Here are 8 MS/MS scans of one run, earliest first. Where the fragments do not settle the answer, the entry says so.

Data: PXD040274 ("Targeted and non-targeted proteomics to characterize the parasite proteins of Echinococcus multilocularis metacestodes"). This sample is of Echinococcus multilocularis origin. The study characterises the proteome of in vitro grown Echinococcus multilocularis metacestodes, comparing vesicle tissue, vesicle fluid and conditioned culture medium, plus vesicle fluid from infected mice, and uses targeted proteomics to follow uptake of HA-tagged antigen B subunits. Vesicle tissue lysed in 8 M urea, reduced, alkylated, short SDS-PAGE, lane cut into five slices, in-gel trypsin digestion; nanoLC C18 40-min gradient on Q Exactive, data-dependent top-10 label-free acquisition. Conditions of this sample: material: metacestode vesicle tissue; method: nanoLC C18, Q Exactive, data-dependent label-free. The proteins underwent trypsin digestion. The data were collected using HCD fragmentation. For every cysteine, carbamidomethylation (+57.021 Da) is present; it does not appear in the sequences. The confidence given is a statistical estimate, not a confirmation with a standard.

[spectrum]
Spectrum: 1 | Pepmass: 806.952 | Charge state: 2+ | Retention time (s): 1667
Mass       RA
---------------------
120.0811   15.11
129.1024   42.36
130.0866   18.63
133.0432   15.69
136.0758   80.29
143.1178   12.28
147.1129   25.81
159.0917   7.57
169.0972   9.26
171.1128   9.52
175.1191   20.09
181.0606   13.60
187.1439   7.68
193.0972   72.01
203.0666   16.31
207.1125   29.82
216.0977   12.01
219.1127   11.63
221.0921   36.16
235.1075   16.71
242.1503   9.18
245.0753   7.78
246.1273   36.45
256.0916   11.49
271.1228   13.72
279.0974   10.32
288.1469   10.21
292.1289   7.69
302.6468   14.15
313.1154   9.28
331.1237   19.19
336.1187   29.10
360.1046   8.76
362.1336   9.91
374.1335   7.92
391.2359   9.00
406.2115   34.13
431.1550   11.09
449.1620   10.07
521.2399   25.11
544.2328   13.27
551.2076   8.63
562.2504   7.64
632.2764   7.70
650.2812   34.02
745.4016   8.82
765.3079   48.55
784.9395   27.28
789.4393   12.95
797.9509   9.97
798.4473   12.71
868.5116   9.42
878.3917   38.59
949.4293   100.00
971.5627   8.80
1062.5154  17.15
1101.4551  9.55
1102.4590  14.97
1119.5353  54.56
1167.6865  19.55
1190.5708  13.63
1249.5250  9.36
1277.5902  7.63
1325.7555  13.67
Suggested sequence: MRGTPVLILNQNTR
Confidence: fairly high
Peak annotations:
ion	m/z
y1+	175.12
b2-NH3+	271.12
b2+	288.15
y6+	745.40
prec-H2O++	797.95
prec-NH3++	798.45
b8+	868.51
y8+	971.56
y10+	1167.69
y12+	1325.76
Apparently also in the isolation window: GYDSAGIAIDEDCVK, charge 2, m/z 806.86; its peaks: y1+ 147.11, b2+ 221.09, b3+ 336.12, y3+ 406.21, y4+ 521.24, b6+ 551.21, y5+ 650.28, y6+ 765.31, y7+ 878.39, y8+ 949.43, y9+ 1062.52, y10+ 1119.54, y11+ 1190.57

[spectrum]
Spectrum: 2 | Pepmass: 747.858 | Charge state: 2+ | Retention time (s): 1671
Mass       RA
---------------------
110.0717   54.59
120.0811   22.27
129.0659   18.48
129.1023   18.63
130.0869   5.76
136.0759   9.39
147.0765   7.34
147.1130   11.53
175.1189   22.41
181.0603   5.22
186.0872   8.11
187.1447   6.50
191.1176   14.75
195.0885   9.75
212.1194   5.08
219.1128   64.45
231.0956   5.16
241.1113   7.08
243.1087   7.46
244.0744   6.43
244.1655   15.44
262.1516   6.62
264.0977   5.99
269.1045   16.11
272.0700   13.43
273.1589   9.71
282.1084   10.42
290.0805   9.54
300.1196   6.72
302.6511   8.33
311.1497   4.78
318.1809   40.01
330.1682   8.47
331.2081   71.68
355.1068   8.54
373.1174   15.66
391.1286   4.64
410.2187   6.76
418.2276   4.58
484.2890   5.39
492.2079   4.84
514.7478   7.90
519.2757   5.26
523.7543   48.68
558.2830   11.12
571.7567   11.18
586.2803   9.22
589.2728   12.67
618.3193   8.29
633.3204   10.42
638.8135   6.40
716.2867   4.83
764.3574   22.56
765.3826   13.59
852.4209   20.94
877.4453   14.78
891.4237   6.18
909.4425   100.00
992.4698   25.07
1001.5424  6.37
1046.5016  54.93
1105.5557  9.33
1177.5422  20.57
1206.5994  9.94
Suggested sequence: FAVMHGSFATDGVR
Confidence: high
Peak annotations:
ion	m/z
imm(H)	110.07
imm(F)	120.08
y1+	175.12
a2+	191.12
internal HG	195.09
b2+	219.11
internal MH-CO	241.11
internal MH	269.10
b3+	318.18
y3+	331.21
y10-H2O++	514.75
y10++	523.75
a5+	558.28
b5+	586.28
y11++	589.27
y6+	618.32
y12++	638.81
y7+	765.38
y8+	852.42
y9-H2O+	891.42
y9+	909.44
y10+	1046.50
y11+	1177.54
Apparently also in the isolation window: ECTLDIMNTSSPK, charge 2, m/z 748.35; its peaks: y1+ 147.11, y2+ 244.17, b2+ 290.08, b3+ 391.13, y4+ 418.23, y5+ 519.28, y6+ 633.32, y7+ 764.36, y8+ 877.45, y9+ 992.47, y10+ 1105.56, y11+ 1206.60

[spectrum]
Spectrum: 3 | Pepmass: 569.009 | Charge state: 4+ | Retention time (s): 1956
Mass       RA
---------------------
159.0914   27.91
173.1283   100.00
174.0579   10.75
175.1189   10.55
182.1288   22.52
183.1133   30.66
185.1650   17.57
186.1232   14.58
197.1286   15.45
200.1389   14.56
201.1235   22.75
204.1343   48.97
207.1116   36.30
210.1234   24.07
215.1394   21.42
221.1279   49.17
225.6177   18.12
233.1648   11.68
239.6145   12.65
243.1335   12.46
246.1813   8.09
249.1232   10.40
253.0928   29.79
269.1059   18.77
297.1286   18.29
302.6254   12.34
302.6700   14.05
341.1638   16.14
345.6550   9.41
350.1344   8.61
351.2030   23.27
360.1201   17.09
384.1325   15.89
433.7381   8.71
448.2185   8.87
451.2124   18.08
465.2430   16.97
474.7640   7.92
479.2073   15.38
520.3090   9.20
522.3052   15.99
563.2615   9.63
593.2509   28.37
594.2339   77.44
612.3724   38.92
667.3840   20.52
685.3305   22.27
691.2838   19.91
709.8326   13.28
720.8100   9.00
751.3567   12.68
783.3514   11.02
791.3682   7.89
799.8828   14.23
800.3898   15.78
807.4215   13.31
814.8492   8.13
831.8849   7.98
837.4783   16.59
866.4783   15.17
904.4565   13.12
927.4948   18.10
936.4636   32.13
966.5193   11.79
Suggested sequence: QVMHDPM[Oxidation]AMRPFMGYNFGK
Confidence: low
Not ruled out: QVMHDPMAMRPFM[Oxidation]GYNFGK (very low); QVMHDPMAM[Oxidation]RPFMGYNFGK (very low)
Peak annotations (best match):
ion	m/z
y2-H2O+	186.12
a2+	200.14
y2+	204.13
b2-H2O+	210.12
b4-H2O++	239.61
b5-H2O++	297.13
b3-H2O+	341.16
b6-H2O++	345.66
y3+	351.20
internal DPM[Oxidation]	360.12
internal MHD	384.13
y4-NH3+	448.22
y4+	465.24
b4-NH3+	479.21
b5-H2O+	593.25
b5-NH3+	594.23
y6+	685.33
b6-NH3+	691.28
y12++	709.83
b12-NH3++	720.81
y13-CH4SO++	751.36
y13++	783.35
y14-CH4SO++	799.88
y14-CH4SO++ iso1	800.39
b14-NH3++	814.85
y14++	831.88

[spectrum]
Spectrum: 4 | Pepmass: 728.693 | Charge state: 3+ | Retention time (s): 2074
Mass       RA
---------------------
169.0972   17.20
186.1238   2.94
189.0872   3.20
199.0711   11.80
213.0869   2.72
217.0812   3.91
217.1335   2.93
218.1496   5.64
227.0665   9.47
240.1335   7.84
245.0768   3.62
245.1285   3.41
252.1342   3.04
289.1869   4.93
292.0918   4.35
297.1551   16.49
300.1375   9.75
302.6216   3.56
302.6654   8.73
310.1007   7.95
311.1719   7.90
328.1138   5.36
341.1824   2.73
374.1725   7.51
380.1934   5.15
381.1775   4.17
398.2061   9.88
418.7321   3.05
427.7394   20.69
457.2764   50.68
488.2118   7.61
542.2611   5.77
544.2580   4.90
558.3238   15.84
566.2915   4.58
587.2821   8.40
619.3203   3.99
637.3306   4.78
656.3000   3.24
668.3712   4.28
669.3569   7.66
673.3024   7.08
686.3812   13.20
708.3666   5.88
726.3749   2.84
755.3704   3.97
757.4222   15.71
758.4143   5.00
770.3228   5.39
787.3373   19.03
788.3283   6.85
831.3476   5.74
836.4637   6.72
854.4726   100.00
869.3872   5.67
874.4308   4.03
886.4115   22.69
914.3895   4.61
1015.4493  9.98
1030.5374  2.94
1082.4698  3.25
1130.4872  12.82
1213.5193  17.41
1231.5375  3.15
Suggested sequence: MPAPFENVEDTVPAQTPAAAK
Confidence: high
Peak annotations:
ion	m/z
internal PA	169.10
internal DT-CO	189.09
internal DT-H2O	199.07
internal DT	217.08
internal PF-CO	217.13
y2+	218.15
internal ED-H2O	227.07
internal PAA	240.13
internal ED	245.08
internal PF	245.13
y3+	289.19
internal PAQ	297.16
b3+	300.14
internal PAAA	311.17
internal TPAA	341.18
internal PFE	374.17
internal PAQT	398.21
y9-H2O++	418.73
y9++	427.74
y5+	457.28
internal PFEN	488.21
internal PAPFE	542.26
b5+	544.26
y6+	558.32
internal PAQTPA	566.29
internal PFENV	587.28
internal PAPFEN	656.30
y7-H2O+	668.37
y7-NH3+	669.36
b6+	673.30
y7+	686.38
y8+	757.42
b7-NH3+	770.32
b7+	787.34
y9-H2O+	836.46
y9+	854.47
b8-NH3+	869.39
b8+	886.41
b9+	1015.45
b10+	1130.49
b11-H2O+	1213.52
b11+	1231.54

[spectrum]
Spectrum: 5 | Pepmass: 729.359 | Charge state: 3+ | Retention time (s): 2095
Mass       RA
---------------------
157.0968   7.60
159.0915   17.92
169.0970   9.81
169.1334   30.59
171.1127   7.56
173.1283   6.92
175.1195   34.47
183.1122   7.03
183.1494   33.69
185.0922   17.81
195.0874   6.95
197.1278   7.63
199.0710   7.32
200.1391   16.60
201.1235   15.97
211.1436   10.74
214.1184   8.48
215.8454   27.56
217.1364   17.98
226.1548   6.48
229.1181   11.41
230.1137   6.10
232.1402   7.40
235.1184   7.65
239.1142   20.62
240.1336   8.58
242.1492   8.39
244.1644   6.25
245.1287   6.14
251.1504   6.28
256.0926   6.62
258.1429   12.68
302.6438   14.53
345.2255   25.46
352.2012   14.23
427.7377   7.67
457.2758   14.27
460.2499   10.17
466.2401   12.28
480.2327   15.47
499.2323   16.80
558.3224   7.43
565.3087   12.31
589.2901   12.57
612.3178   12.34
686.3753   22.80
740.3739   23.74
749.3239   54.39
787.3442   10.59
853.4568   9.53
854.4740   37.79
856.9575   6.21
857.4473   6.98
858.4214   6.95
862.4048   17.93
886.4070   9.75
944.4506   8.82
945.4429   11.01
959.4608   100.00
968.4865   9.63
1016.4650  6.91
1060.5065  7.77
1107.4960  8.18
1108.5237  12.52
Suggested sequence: THLM[Oxidation]LQLDGTTPICEDIGR
Confidence: high
Peak annotations:
ion	m/z
internal IG	171.11
y1+	175.12
internal PI-CO	183.15
internal LD-CO	201.12
internal PI	211.14
internal LD	229.12
y2+	232.14
b2+	239.11
internal LQ	242.15
internal HL	251.15
y3+	345.23
b3+	352.20
y4+	460.25
y8++	480.23
b4+	499.23
y5+	589.29
b5+	612.32
b6+	740.37
y6+	749.32
b7+	853.46
y7+	862.40
y8+	959.46
b8+	968.49
y9+	1060.51
Apparently also in the isolation window: MPAPFENVEDTVPAQTPAAAK, charge 3, m/z 728.69; its peaks: y5+ 457.28, y6+ 558.32, b7+ 787.34, y9+ 854.47, b8+ 886.41

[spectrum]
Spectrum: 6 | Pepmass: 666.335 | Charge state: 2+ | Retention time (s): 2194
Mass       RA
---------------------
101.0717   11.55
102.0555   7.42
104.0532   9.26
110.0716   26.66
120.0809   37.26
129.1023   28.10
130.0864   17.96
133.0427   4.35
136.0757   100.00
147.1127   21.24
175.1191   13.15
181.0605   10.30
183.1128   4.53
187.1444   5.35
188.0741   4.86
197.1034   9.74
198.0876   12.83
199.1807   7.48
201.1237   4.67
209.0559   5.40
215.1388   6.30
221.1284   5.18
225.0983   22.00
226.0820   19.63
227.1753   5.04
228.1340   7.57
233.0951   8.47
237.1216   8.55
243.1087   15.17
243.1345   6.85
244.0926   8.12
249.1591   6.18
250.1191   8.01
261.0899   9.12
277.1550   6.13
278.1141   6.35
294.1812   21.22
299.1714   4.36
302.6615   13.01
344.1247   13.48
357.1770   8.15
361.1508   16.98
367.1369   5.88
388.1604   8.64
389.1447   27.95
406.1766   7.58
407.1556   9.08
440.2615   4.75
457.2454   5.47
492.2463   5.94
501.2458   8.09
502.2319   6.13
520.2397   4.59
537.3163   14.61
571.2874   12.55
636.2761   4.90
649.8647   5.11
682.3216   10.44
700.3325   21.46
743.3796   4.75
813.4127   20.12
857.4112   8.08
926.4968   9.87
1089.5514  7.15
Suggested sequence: QNYLIENYFK
Confidence: high
Peak annotations:
ion	m/z
a1+	101.07
imm(E)	102.06
imm(F)	120.08
y1-H2O+	129.10
y1-NH3+	130.09
imm(Y)	136.08
y1+	147.11
internal LI-CO	199.18
internal IE-CO	215.14
b2-H2O+	225.10
b2-NH3+	226.08
internal LI	227.18
b2+	243.11
internal IE	243.13
internal EN	244.09
internal NY-CO	250.12
y2-NH3+	277.16
internal NY	278.11
y2+	294.18
internal IEN	357.18
b3-H2O+	388.16
b3-NH3+	389.14
b3+	406.18
internal ENY	407.16
y3+	457.25
b4-H2O+	501.25
b4-NH3+	502.23
internal IENY	520.24
y4+	571.29
y5-H2O+	682.32
y5+	700.33
b6-H2O+	743.38
y6+	813.41
b7-H2O+	857.41
y7+	926.50
y8+	1089.55

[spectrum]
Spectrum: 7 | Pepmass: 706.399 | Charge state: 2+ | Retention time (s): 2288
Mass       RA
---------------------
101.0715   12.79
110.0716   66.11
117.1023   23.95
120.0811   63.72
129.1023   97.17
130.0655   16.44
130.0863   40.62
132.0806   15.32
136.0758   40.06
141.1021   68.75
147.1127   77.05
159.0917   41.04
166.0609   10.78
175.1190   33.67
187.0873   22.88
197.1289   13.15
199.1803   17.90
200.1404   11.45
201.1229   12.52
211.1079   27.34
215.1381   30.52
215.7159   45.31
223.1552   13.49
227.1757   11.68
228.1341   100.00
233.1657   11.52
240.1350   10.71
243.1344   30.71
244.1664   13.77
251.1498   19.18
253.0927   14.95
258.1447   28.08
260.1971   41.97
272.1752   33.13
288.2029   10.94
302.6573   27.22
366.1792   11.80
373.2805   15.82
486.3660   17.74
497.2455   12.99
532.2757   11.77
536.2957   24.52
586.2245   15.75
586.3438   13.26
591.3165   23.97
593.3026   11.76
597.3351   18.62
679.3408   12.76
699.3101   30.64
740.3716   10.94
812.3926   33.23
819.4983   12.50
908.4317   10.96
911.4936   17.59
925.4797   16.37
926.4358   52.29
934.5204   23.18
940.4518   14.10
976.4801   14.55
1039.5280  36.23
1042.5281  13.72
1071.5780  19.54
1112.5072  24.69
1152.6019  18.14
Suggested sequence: VQIHDFADILIK
Confidence: high
Peak annotations:
ion	m/z
imm(Q)	101.07
imm(H)	110.07
imm(F)	120.08
y1-H2O+	129.10
y1-NH3+	130.09
y1+	147.11
internal IL-CO	199.18
a2+	200.14
b2-NH3+	211.11
internal IH-CO	223.16
internal IL	227.18
b2+	228.13
internal IH	251.15
internal HD	253.09
y2+	260.20
internal IHD	366.18
y3+	373.28
y4+	486.37
y9++	536.30
b5+	593.30
b6+	740.37
y7+	819.50
b8-H2O+	908.43
b8+	926.44
y8+	934.52
b9+	1039.53
y9+	1071.58
b10+	1152.60
Apparently also in the isolation window: LWGDNFFNAAEK, charge 2, m/z 706.33; its peaks: y5+ 532.28, y6+ 679.34, y8+ 940.45, y10+ 1112.51

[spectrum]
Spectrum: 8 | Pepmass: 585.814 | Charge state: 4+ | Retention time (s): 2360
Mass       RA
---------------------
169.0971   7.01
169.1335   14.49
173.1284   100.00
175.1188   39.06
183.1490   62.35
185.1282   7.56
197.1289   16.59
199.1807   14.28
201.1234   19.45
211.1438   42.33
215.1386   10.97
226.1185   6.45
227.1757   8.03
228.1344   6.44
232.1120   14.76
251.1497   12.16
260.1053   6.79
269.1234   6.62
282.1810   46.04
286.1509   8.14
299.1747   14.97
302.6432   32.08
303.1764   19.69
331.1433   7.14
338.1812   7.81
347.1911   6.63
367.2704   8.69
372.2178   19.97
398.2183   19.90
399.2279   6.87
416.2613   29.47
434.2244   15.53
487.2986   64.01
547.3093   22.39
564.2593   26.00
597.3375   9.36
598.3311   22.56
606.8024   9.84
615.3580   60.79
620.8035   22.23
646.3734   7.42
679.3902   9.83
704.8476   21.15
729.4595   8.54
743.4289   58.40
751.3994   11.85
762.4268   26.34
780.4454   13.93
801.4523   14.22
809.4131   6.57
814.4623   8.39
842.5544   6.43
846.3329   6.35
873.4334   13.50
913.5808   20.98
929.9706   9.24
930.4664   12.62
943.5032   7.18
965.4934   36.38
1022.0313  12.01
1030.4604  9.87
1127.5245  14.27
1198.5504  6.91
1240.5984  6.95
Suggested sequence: SIPLAIEDCGRDLVSVQALQR
Confidence: high
Peak annotations:
ion	m/z
a2+	173.13
y1+	175.12
b2+	201.12
internal PLA	282.18
y2-NH3+	286.15
y2+	303.18
y3+	416.26
y4+	487.30
y5-NH3+	598.33
b11++	606.80
y5+	615.36
y13++	751.40
y7+	801.45
y15++	873.43
y16++	929.97
y16++ iso1	930.47
y17++	965.49
y18++	1022.03
Apparently also in the isolation window: IHFPLATYAPVISAEK, charge 3, m/z 586.33; its peaks: b2+ 251.15, y3+ 347.19, b3+ 398.22, y4+ 434.22, y5+ 547.31, y6+ 646.37, b6+ 679.39, y7+ 743.43, b7+ 780.45, y8+ 814.46, b8+ 943.50